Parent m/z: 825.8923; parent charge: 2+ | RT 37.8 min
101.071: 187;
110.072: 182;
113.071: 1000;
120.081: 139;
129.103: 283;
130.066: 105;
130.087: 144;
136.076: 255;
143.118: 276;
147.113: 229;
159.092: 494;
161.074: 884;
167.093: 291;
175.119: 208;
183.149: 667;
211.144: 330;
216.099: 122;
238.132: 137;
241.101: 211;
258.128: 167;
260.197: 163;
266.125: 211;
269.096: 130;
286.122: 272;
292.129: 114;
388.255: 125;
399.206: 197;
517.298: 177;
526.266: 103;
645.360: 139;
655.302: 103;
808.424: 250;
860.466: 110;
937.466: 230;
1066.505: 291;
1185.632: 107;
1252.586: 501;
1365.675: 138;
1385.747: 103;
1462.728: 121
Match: (cam)-MPIWEEYQEQLK (0.70) or M(cam)PIWEEYQEQLK (0.20)
The peaks do not settle the modification site.
Neutral mass: 1649.770 Da
Annotated peaks for the first candidate: 101.07 Imm-Q, 129.10 y1-H2O, 130.09 y1-NH3, 136.08 Imm-Y, 147.11 y1, 159.09 Imm-W, 161.07 a1, 183.15 int(PI-CO), 211.14 int(PI), 258.13 a2, 260.20 y2, 286.12 b2, 292.13 int(YQ), 388.26 y3, 399.21 b3, 517.30 y4, 526.27 int(PIWE), 645.36 y5, 808.42 y6, 937.47 y7, 1066.51 y8, 1252.59 y9, 1365.68 y10, 1462.73 y11

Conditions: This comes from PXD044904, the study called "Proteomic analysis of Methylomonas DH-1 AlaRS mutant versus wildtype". The material is from Methylomonas sp. Sample details: strain: DH-1; material: cells; medium: nitrate mineral salts medium with 20% methane. Protease used: trypsin. Instrument: Q Exactive Plus; fragmentation: HCD.